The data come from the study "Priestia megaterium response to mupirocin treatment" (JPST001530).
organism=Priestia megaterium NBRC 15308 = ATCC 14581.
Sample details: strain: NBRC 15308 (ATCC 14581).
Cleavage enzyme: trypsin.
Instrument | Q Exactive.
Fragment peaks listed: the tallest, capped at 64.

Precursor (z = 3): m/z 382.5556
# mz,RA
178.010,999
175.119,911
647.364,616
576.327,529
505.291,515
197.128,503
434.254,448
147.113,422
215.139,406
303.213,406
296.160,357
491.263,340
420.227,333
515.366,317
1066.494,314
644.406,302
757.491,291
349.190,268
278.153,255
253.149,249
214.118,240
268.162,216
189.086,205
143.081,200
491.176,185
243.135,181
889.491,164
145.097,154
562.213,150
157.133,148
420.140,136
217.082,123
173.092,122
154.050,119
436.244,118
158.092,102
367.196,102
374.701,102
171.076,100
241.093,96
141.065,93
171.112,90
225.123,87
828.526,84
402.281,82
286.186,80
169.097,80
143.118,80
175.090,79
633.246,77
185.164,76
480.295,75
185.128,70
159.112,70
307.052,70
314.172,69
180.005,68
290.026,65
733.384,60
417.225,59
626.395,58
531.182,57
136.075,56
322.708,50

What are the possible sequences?
SETALELVKR - 0.99

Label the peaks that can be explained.
175.119 is y1, 303.213 is y2, 296.160 is ALE-18 internal, 515.366 is y4, 644.406 is y5, 757.491 is y6, 189.086 is a2, 217.082 is b2, 158.092 is y1-17, 828.526 is y7, 402.281 is y3, 286.186 is y2-17, 314.172 is ALE internal, 626.395 is y5-18, 322.708 is y5(2+)

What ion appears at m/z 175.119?
mz=175.119; ion=y1; description=the last residue (R), charge 1+